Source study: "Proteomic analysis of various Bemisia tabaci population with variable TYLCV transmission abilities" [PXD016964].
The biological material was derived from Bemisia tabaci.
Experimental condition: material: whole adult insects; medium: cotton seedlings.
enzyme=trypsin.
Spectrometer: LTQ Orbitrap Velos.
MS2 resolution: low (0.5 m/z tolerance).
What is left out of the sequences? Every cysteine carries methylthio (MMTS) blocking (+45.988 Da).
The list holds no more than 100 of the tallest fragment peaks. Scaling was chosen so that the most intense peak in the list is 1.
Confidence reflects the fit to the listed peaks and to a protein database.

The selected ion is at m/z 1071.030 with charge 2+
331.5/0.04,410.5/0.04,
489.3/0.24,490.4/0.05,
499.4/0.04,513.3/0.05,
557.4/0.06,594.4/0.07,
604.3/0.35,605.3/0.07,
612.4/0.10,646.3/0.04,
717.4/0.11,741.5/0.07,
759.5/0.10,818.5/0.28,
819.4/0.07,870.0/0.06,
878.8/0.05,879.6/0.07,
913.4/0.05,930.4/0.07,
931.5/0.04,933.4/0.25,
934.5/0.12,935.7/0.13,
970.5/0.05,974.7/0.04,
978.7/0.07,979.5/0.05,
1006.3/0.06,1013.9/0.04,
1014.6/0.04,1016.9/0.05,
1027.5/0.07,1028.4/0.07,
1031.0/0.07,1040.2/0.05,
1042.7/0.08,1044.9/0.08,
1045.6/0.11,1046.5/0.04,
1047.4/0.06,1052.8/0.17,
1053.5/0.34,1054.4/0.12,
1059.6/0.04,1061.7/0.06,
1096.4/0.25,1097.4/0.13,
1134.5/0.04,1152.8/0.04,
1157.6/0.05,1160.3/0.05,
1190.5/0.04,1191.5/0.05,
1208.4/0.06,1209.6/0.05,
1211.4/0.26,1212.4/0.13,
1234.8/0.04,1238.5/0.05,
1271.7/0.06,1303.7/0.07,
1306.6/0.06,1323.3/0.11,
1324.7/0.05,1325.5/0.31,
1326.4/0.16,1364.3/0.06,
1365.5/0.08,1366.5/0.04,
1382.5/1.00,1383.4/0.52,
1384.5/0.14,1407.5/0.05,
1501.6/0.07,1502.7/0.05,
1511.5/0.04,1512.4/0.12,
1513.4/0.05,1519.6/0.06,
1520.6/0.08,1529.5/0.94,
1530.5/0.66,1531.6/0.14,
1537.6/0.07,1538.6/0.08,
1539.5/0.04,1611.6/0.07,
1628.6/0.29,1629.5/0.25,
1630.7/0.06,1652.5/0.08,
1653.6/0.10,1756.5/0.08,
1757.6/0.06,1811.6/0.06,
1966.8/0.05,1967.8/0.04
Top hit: IASLQVFGNDYDTIDGTGVR
Estimated probability: 0.99
Other possibilities: none
Molecular formula: C93H145N25O33
Calculated mass: 2140.0437 Da
Share of listed intensity explained: 74%
Cleavages seen: 15 of 19
Species: Bemisia tabaci
Precursor neutral mass: 2140.045 Da
Residues whose order the peaks leave open: A2-S3, G16-V19
Fragment matches:
y_5	489.3
y_6	604.3
y_7	717.4
y_8	818.5
y_9	933.4
y_10	1096.4
y_11	1211.4
y_12	1325.5
y_13	1382.5
y_14	1529.5
y_15	1628.6
y_16^2	878.8
y_17^2	935.7
y_19^2	1014.6
b_5	513.3
b_6	612.4
b_7	759.5
b_9	930.4
b_10	1045.6
b_11	1208.4
b_12	1323.3
b_14	1537.6
b_15	1652.5
b_19	1966.8
y_13-NH3	1365.5
y_14-H2O	1511.5
y_14-NH3	1512.4
y_15-NH3	1611.6
b_6-H2O	594.4
b_7-H2O	741.5
b_9-NH3	913.4
b_10-H2O	1027.5
b_11-H2O	1190.5
b_11-NH3	1191.5
b_12-NH3	1306.6
b_13-NH3	1407.5
b_14-H2O	1519.6
b_14-NH3	1520.6
y_5 M+1	490.4
y_6 M+1	605.3
y_8 M+1	819.4
b_9 M+1	931.5
y_9 M+1	934.5
b_10 M+1	1046.5
y_10 M+1	1097.4
b_11 M+1	1209.6
y_11 M+1	1212.4
y_12 M+1	1326.4
y_13-NH3 M+1	1366.5
y_13 M+1	1383.4
y_14-NH3 M+1	1513.4
y_14 M+1	1530.5
y_15 M+1	1629.5
b_15 M+1	1653.6
b_19 M+1	1967.8